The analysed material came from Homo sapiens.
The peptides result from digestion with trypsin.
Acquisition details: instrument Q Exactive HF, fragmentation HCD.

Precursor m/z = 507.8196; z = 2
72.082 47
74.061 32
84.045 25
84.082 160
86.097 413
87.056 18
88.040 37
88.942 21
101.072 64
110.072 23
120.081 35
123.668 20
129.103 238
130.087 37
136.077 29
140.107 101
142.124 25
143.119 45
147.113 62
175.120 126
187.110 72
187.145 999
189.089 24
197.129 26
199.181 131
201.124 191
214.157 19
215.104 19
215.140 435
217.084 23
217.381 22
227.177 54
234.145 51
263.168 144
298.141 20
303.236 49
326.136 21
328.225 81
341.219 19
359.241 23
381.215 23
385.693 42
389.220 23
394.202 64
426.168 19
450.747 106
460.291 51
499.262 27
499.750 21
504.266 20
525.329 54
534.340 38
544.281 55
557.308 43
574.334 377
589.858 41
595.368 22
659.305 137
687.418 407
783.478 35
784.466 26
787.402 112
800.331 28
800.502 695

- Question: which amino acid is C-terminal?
  Arginine, written R.

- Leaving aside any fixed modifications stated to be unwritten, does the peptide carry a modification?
  Yes, the peptide carries propionylation on K7.

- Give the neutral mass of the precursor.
  With 1.00728 as the proton mass, (m/z − 1.00728) × 2 = 1013.625 Da.

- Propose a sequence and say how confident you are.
  TILLNTK(prop)R (prob. 0.90)

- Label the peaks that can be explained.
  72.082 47 unassigned
74.061 32 a1+
84.045 25 unassigned
84.082 160 unassigned
86.097 413 imm L/I
87.056 18 imm N
88.040 37 unassigned
88.942 21 unassigned
101.072 64 unassigned
110.072 23 unassigned
120.081 35 unassigned
123.668 20 unassigned
129.103 238 unassigned
130.087 37 unassigned
136.077 29 unassigned
140.107 101 unassigned
142.124 25 unassigned
143.119 45 unassigned
147.113 62 unassigned
175.120 126 y1+
187.110 72 unassigned
187.145 999 a2+
189.089 24 unassigned
197.129 26 b2-H2O+
199.181 131 int(IL-CO)
201.124 191 unassigned
214.157 19 unassigned
215.104 19 unassigned
215.140 435 b2+
217.084 23 unassigned
217.381 22 unassigned
227.177 54 int(IL)
234.145 51 unassigned
263.168 144 unassigned
298.141 20 unassigned
303.236 49 unassigned
326.136 21 unassigned
328.225 81 b3+
341.219 19 int(LLN)
359.241 23 y2+
381.215 23 unassigned
385.693 42 unassigned
389.220 23 unassigned
394.202 64 unassigned
426.168 19 unassigned
450.747 106 unassigned
460.291 51 y3+
499.262 27 unassigned
499.750 21 unassigned
504.266 20 unassigned
525.329 54 unassigned
534.340 38 unassigned
544.281 55 unassigned
557.308 43 y4-NH3+
574.334 377 y4+
589.858 41 unassigned
595.368 22 unassigned
659.305 137 unassigned
687.418 407 y5+
783.478 35 y6-NH3+
784.466 26 unassigned
787.402 112 unassigned
800.331 28 unassigned
800.502 695 y6+

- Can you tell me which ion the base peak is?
  The peak at m/z 187.145 is assigned to a2+, which represents the first 2 residues (TI), charge 1+, minus CO.

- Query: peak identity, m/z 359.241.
  What appears at m/z 359.241 is y2+, namely the last 2 residues (KR), charge 1+.

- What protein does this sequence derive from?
  Ras GTPase-activating-like protein IQGAP1 (IQGAP1, P46940), residues 1383 to 1390.

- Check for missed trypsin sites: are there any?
  None were missed.